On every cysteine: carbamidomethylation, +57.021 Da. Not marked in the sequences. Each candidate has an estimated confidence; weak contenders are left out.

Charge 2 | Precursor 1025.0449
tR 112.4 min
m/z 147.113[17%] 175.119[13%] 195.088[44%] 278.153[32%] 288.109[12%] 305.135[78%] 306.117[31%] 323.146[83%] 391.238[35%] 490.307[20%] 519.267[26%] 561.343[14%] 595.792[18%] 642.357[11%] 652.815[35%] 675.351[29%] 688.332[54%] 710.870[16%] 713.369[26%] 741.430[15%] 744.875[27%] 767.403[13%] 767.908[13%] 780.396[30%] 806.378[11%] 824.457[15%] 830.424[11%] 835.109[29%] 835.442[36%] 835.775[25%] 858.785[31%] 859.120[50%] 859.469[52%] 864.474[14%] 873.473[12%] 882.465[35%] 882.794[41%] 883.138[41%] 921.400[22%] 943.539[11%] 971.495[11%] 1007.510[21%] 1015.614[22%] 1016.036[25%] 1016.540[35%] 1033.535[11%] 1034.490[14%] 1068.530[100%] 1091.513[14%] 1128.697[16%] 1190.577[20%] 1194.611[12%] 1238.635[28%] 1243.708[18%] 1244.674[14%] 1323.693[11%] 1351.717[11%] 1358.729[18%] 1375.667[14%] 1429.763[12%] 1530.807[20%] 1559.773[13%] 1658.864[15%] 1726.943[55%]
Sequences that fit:
1. HGQPVTADDLGVGGALAVLMK 99%
Calculated monoisotopic mass: 2048.0725 Da
Error: +1.4 ppm
Bond coverage: 17 of 20
Species: Nematostella vectensis
Precursor neutral mass: 2048.075 Da
Annotated peaks: 147.113 y1, 195.088 b2, 278.153 y2, 305.135 b3-H2O, 306.117 b3-NH3, 323.146 b3, 391.238 y3, 490.307 y4, 519.267 b5, 561.343 y5, 595.792 b12^2, 652.815 b14^2, 688.332 b15^2, 744.875 b16^2, 780.396 b17^2, 806.378 b8, 921.400 b9, 1016.036 parent-H2O^2, 1016.540 parent-NH3^2, 1034.490 b10, 1091.513 b11, 1190.577 b12, 1243.708 y13, 1358.729 y14, 1375.667 b15, 1429.763 y15, 1530.807 y16, 1559.773 b17, 1658.864 b18, 1726.943 y18

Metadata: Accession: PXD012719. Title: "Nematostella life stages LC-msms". The sample comes from Nematostella vectensis. The peptides result from digestion with trypsin. Tandem mass spectra were obtained on Q Exactive by means of HCD fragmentation.